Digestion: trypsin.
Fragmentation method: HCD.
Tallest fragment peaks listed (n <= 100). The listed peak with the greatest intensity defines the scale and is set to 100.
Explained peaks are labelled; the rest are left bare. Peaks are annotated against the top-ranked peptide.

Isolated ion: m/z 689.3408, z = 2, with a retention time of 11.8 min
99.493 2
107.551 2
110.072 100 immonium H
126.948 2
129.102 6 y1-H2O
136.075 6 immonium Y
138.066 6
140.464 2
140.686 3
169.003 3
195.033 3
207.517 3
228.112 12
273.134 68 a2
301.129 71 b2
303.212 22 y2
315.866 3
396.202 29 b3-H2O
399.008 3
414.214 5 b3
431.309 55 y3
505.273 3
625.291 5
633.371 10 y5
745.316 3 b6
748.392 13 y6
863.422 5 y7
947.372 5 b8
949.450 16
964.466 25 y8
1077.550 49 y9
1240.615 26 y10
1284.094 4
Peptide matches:
  HYLTDDSDKRK, probability 0.99
Mods: none | Formula: C58H92N18O21 | Calculated monoisotopic mass: 1376.6684 Da | Precursor mass error: -1.0 ppm | Measured neutral mass: 1376.667 Da